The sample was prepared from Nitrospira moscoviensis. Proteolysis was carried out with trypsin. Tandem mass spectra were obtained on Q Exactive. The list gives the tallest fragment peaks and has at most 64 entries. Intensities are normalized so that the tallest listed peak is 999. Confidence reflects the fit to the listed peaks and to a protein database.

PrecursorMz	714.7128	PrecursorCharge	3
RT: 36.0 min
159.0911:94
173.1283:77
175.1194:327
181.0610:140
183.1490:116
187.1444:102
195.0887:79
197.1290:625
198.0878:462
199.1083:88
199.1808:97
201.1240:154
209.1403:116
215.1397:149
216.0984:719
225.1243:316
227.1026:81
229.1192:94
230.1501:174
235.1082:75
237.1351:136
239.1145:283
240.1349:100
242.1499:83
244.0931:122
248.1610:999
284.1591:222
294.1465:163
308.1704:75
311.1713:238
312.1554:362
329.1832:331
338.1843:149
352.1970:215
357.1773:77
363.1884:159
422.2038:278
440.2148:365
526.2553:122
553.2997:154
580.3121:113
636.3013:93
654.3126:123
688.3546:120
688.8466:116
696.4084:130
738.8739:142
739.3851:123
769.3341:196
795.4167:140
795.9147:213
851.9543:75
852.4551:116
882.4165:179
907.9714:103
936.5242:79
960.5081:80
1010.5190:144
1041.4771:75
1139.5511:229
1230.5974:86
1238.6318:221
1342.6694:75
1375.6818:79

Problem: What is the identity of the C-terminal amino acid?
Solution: K = lysine.

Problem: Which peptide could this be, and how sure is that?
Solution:
* [Gln->pyro-Glu]-QLSQILTHVEKLDQYDTK [very high, 99%]

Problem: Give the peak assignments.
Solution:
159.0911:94 [?]
173.1283:77 [int. LS-CO]
175.1194:327 [?]
181.0610:140 [?]
183.1490:116 [?]
187.1444:102 [int. LT-CO]
195.0887:79 [?]
197.1290:625 [a2]
198.0878:462 [int. SQ-H2O]
199.1083:88 [?]
199.1808:97 [?]
201.1240:154 [int. LS]
209.1403:116 [int. HV-CO]
215.1397:149 [int. LT]
216.0984:719 [int. SQ]
225.1243:316 [b2]
227.1026:81 [?]
229.1192:94 [int. VE]
230.1501:174 [y2-H2O]
235.1082:75 [?]
237.1351:136 [int. HV]
239.1145:283 [int. TH]
240.1349:100 [?]
242.1499:83 [int. QI]
244.0931:122 [int. DQ]
248.1610:999 [y2]
284.1591:222 [a3]
294.1465:163 [b3-H2O]
308.1704:75 [?]
311.1713:238 [int. LSQ-H2O]
312.1554:362 [b3]
329.1832:331 [int. LSQ]
338.1843:149 [int. THV]
352.1970:215 [int. LTH]
357.1773:77 [int. LDQ]
363.1884:159 [y3]
422.2038:278 [b4-H2O]
440.2148:365 [b4]
526.2553:122 [y4]
553.2997:154 [b5]
580.3121:113 [?]
636.3013:93 [y5-H2O]
654.3126:123 [y5]
688.3546:120 [y11^2]
688.8466:116 [?]
696.4084:130 [?]
738.8739:142 [y12^2]
739.3851:123 [?]
769.3341:196 [y6]
795.4167:140 [y13^2]
795.9147:213 [y13^2 13C]
851.9543:75 [y14^2]
852.4551:116 [y14^2 13C]
882.4165:179 [y7]
907.9714:103 [?]
936.5242:79 [?]
960.5081:80 [?]
1010.5190:144 [y8]
1041.4771:75 [?]
1139.5511:229 [y9]
1230.5974:86 [?]
1238.6318:221 [y10]
1342.6694:75 [?]
1375.6818:79 [y11]

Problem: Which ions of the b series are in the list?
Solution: b2, b3, b4 and b5.

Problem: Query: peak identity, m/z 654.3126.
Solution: Assignment for m/z 654.3126: y5, i.e. the last 5 residues (QYDTK), charge 1+.